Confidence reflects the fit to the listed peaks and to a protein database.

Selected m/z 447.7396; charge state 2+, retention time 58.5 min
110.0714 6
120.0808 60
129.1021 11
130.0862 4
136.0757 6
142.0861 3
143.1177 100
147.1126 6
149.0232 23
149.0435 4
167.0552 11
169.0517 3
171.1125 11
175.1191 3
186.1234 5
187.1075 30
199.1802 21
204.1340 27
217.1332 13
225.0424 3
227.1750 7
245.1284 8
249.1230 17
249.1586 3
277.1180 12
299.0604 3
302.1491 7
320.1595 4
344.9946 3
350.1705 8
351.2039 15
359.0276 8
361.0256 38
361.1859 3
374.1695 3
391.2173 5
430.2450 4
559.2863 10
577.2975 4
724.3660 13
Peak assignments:
120.0808 → F immonium
129.1021 → y1-H2O
130.0862 → y1-NH3
143.1177 → a2
147.1126 → y1
171.1125 → b2
186.1234 → y2-H2O
187.1075 → y2-NH3
204.1340 → y2
217.1332 → internal-PF-CO
245.1284 → internal-PF
249.1230 → internal-FE-CO
277.1180 → internal-FE
302.1491 → internal-PFG
351.2039 → y3
374.1695 → internal-FEP
430.2450 → y4-H2O
559.2863 → y5-H2O
577.2975 → y5
724.3660 → y6
Candidate sequences:
1. GIFEPFGK, 0.99
PTMs: none
Stretches of unproven order: G1-I2, E4-P5

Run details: The biological source of the sample is Drosophila melanogaster. Peptides were produced with trypsin as the protease. Measured on Q Exactive (HCD).